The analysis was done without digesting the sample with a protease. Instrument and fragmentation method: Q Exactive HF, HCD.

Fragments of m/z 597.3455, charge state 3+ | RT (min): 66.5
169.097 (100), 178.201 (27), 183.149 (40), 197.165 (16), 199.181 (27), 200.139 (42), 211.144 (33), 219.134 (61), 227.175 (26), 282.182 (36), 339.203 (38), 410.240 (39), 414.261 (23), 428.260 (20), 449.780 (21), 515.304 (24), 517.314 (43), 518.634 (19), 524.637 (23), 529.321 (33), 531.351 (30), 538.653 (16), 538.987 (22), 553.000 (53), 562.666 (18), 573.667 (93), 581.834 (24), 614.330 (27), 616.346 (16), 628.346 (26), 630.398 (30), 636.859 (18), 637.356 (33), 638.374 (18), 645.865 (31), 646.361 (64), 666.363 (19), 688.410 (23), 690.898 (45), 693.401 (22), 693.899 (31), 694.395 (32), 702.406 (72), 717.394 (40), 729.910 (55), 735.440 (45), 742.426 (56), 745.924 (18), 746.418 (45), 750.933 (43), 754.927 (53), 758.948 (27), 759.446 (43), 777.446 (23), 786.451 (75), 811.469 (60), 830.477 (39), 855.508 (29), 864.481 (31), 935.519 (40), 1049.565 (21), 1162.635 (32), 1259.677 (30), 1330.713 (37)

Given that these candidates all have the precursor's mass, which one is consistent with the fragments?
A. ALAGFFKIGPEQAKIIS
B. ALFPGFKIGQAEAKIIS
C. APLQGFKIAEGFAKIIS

Best fit: C
b and y ion matches: 6 for A, 7 for B and 19 for C.

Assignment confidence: 99%
Peaks accounted for:
  219.13 y2+ +IS
  531.35 y5+ +AKI
  735.44 y7+ +GF
  864.48 y8+ +E
  935.52 y9+ +A
  690.90 y13++
  754.93 y14++ +Q
  811.47 y15++ +L
  573.67 y16+++ +P
  169.10 b2+ +AP
  282.18 b3+ +L
  410.24 b4+ +Q
  614.33 b6+ +GF
  742.43 b7+ +K
  855.51 b8+ +I
  428.26 b8++
  1259.68 b12+
  1330.71 b13+ +A
  729.91 b14++ +K
  786.45 b15++ +I
  745.92 y14-H2O++
  746.42 y14-NH3++
  777.45 b15-H2O++
  183.15 int(PL-CO)
  199.18 int(II-CO)
  200.14 int(AK)
  211.14 int(PL)
  227.18 int(II)
  339.20 int(PLQ)